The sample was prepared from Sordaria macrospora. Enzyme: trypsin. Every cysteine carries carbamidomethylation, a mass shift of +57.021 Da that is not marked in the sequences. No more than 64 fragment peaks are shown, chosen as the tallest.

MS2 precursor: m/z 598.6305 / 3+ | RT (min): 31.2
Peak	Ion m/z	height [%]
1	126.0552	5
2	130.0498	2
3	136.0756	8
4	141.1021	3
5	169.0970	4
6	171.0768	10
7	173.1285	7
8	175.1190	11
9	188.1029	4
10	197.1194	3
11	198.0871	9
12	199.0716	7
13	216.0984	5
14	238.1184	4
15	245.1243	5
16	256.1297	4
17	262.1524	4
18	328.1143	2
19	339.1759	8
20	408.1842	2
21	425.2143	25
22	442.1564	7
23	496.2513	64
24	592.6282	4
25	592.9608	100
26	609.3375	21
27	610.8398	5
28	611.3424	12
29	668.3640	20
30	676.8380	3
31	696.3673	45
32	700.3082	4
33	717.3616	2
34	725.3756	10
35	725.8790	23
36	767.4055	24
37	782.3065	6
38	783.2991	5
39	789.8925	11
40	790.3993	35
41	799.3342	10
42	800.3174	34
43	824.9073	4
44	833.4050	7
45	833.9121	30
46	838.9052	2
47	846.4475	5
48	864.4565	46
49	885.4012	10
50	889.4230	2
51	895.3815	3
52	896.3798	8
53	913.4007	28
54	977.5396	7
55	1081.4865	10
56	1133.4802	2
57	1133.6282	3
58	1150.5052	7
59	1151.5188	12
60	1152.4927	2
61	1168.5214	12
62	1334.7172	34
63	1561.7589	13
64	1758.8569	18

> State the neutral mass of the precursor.
Applying (m/z − 1.00728) × 3 yields 1792.870 Da.

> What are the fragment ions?
136.0756 [imm Y], 141.1021 [internal PA-CO], 169.0970 [internal PA], 175.1190 [y1], 188.1029 [a2], 198.0871 [b2-H2O], 199.0716 [b2-NH3], 216.0984 [b2], 238.1184 [internal PAS-H2O], 245.1243 [y2-NH3], 256.1297 [internal PAS], 262.1524 [y2], 328.1143 [b3-NH3], 408.1842 [y3-NH3], 425.2143 [y3], 442.1564 [b4-H2O], 496.2513 [y4], 592.6282 [precursor-H2O^3], 592.9608 [precursor-NH3^3], 609.3375 [y5], 610.8398 [y11^2], 696.3673 [y6], 725.3756 [y13^2], 767.4055 [y7], 789.8925 [y14^2], 799.3342 [b7-H2O], 800.3174 [b7-NH3], 824.9073 [y15-NH3^2], 833.4050 [y15^2], 846.4475 [y8-H2O], 864.4565 [y8], 913.4007 [b8-NH3], 977.5396 [y9], 1081.4865 [b10-NH3], 1168.5214 [b11-NH3], 1334.7172 [y12], 1561.7589 [y14-NH3]

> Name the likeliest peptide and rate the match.
QSEDNSRLPASIAYSR [near certain, 99%]

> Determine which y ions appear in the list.
y1, y2, y3, y4, y5, y6, y7, y8, y9, y11, y12, y13, y14 and y15.